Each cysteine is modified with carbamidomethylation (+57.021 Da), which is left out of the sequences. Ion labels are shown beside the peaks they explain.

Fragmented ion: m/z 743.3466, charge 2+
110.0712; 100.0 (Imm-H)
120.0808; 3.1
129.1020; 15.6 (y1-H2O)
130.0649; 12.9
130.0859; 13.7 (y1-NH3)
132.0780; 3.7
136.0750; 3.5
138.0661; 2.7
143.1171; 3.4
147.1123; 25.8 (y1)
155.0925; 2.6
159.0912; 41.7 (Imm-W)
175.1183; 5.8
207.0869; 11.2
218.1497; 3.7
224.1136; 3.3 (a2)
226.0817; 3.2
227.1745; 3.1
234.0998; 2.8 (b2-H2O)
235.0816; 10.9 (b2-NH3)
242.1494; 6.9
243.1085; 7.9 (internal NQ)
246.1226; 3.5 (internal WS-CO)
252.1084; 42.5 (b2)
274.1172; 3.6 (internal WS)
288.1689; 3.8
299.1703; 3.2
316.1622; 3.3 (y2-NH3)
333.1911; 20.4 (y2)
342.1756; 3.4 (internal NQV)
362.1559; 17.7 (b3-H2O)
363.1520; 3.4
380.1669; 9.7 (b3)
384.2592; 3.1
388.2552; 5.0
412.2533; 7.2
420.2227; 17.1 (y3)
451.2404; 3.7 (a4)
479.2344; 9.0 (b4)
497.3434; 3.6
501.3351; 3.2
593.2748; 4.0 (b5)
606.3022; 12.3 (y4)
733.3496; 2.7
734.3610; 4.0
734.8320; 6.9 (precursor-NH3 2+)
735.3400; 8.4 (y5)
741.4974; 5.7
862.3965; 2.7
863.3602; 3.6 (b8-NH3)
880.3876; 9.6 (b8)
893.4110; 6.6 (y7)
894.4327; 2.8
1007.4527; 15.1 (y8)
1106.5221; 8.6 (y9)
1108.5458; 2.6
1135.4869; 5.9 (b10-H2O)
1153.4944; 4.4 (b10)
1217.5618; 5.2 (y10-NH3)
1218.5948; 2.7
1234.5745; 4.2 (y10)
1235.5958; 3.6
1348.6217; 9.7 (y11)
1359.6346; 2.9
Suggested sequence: HNQVNGTEWSWK
Confidence: 99%
PTMs: none
Chemical formula: C66H92N20O20
Calculated mass: 1484.6797 Da
Mass error: -0.7 ppm
Share of listed intensity explained: 78%
Backbone bonds with an ion: 10 of 11

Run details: Biological source: Homo sapiens. Sample details: run type: fraction series; strain: MHCC97H; material: cells; health: hepatocellular carcinoma; method: Q Exactive, data-dependent LC-MS/MS. Ions fragmented via HCD.